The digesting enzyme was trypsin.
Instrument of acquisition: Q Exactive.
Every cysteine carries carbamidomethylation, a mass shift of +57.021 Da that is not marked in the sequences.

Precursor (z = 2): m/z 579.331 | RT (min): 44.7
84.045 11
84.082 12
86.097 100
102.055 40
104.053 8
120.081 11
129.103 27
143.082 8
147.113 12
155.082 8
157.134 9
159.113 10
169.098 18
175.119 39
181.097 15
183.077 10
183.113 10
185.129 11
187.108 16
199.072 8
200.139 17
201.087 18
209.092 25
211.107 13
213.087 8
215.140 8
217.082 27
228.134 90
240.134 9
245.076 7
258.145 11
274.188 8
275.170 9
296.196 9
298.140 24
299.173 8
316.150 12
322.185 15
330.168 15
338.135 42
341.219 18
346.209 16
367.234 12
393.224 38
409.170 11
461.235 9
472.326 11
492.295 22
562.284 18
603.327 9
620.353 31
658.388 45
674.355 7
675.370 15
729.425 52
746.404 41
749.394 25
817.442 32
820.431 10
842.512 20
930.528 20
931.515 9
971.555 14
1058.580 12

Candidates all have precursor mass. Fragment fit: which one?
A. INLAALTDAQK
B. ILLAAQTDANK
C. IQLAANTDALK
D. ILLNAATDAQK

Select A (INLAALTDAQK). The b and y ions that match come to 11 for A, 1 for B, 1 for C and 5 for D.

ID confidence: 0.99
Peaks accounted for: 84.045 immonium Q-NH3; 84.082 immonium K-NH3; 86.097 immonium L/I; 129.103 y1-H2O; 147.113 y1; 200.139 a2; 211.107 b2-NH3; 228.134 b2; 258.145 y2-NH3; 275.170 y2; 299.173 internal-NLA; 330.168 internal-LTD; 341.219 b3; 346.209 y3; 461.235 y4; 562.284 y5; 675.370 y6; 746.404 y7; 817.442 y8; 930.528 y9
Probable co-eluting peptide: VSELAGEILAR (2+, m/z 579.33): 175.119 y1; 187.108 b2; 316.150 b3; 472.326 y4; 658.388 y6; 729.425 y7; 842.512 y8; 971.555 y9; 1058.580 y10